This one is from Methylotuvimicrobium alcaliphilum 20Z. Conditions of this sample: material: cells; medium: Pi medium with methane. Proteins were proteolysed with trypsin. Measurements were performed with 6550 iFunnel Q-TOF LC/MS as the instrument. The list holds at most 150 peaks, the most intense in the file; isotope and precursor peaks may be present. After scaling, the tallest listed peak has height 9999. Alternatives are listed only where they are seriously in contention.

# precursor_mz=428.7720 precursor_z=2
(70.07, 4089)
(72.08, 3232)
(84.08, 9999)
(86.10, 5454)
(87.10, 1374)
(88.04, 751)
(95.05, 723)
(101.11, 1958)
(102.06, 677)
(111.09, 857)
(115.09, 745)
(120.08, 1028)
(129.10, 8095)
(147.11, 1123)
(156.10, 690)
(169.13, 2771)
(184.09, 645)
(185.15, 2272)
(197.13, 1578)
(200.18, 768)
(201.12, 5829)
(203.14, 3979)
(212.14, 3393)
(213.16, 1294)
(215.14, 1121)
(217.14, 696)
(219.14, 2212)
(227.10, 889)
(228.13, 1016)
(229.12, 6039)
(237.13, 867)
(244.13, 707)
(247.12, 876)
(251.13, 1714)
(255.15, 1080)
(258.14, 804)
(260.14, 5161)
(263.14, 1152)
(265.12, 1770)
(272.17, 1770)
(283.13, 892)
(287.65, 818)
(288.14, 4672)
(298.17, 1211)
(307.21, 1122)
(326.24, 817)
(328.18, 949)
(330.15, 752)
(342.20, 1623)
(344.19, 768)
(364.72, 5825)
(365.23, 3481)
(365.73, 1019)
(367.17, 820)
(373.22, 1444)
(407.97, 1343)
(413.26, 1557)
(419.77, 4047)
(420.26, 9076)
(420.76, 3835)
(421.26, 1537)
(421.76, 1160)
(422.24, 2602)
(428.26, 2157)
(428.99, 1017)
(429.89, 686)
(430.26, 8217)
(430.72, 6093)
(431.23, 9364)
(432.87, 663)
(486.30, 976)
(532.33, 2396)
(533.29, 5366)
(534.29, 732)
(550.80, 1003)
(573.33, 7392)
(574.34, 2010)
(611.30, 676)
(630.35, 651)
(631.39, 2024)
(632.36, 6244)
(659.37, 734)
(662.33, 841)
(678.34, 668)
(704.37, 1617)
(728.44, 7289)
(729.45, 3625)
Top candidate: KPVFIPR - 95%
Mods: none; Chemical formula: C42H69N11O8; Calculated mass: 855.5331 Da; Precursor mass error: -4.2 ppm; Bond coverage: 4 of 6; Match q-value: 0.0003; Protein: Particulate methane monooxygenase, B subunit (pmoB, G4SZ64); Taxon: Methylotuvimicrobium alcaliphilum; Precursor neutral mass: 855.529 Da; Order not shown by the fragments: F4-I5, P6-R7
Interpreted peaks: Imm-P (70.07), Imm-V (72.08), Imm-K-NH3 (84.08), Imm-L/I (86.10), a1 (101.11), Imm-F (120.08), b4-NH3^2 (228.13), y2-NH3 (255.15), y2 (272.17), b3-H2O (307.21), y6^2 (364.72), y6^2 iso1 (365.23), y6^2 iso2 (365.73), parent-H2O^2 (419.77), parent-NH3^2 (420.26), parent-NH3^2 iso1 (420.76), y4 (532.33), y5 (631.39), y6 (728.44), y6 iso1 (729.45)